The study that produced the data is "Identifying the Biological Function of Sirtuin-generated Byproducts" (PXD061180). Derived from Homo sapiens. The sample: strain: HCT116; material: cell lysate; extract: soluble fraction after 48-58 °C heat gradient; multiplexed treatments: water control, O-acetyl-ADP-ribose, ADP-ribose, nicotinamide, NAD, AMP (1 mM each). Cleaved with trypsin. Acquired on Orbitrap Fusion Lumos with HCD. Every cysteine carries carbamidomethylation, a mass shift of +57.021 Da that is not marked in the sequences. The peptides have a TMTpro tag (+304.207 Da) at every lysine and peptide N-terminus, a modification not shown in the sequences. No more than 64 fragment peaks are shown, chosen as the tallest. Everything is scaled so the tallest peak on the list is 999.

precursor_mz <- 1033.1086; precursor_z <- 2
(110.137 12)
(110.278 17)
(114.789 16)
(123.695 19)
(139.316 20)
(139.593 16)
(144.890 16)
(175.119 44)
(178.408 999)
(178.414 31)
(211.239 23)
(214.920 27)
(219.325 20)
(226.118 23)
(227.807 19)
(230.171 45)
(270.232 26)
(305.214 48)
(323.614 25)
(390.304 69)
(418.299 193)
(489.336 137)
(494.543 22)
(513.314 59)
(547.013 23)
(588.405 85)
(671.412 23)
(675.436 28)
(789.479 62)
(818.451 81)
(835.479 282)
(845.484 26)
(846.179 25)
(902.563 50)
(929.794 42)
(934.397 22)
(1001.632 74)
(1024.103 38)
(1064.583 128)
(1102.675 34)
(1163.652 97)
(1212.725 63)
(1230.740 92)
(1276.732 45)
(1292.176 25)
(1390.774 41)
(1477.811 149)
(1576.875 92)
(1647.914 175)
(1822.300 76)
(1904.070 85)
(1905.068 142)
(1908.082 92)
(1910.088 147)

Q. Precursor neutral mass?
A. The m/z less the proton mass (1.00728), all multiplied by 2, is 2064.203 Da.

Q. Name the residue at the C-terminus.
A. It is arginine (R).

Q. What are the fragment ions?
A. 175.12 is y1 +R; 513.31 is y5; 835.48 is y8 +PPQ; 1064.58 is y10 +TQ; 1163.65 is y11 +V; 1276.73 is y12 +I; 1390.77 is y13 +N; 1477.81 is y14 +S; 1576.88 is y15 +V; 1647.91 is y16 +A; 418.30 is b1 +I; 489.34 is b2 +A; 588.41 is b3 +V; 675.44 is b4 +S; 789.48 is b5 +N; 902.56 is b6 +I; 1001.63 is b7 +V; 1102.68 is b8 +T; 1230.74 is b9 +Q; 818.45 is y8-NH3; 1212.73 is b9-H2O; 390.30 is a1; 1024.10 is precursor-H2O++; 226.12 is internal-QP; 305.21 is whole tag

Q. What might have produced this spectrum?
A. IAVSNIVTQPPQPGAIR
Confidence: near certain, 99%

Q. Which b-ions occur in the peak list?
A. b1, b2, b3, b4, b5, b6, b7, b8 and b9.